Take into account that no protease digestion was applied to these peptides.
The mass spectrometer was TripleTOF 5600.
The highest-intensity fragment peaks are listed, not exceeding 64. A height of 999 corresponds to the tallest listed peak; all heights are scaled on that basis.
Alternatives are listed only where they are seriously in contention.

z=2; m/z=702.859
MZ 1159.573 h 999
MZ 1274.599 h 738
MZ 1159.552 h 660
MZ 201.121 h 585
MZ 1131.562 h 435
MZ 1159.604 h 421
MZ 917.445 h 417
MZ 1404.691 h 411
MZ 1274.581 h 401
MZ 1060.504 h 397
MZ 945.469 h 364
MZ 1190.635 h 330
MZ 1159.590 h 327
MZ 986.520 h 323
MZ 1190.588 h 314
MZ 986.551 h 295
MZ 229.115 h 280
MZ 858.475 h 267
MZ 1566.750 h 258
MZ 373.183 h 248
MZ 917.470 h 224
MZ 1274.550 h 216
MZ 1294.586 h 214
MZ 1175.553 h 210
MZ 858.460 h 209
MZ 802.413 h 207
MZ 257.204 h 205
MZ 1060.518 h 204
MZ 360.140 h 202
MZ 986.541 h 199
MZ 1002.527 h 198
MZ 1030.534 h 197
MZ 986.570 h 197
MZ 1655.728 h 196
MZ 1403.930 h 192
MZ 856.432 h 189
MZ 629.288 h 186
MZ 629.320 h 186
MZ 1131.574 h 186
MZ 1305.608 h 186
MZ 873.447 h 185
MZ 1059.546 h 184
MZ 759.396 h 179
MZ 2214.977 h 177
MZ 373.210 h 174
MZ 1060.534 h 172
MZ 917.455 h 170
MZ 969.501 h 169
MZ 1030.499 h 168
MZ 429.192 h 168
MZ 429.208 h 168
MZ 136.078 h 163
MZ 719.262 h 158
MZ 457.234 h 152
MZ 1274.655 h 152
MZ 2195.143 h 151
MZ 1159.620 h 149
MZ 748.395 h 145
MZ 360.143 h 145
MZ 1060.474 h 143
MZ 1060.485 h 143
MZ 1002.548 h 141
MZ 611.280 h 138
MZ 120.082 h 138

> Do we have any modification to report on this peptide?
No, there is none to report.

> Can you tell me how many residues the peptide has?
Residues: 12.

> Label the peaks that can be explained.
b10 1159.573; b8 917.445; y10 1190.635; y8 986.520; y2-NH3 229.115; y7 858.475; b7 802.413; b9 1030.534; b6-NH3 629.288; a10 1131.574; y6 759.396; y8-NH3 969.501; immonium F 120.082

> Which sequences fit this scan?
{"VDGFQVRDIENL": "confident, 99%"}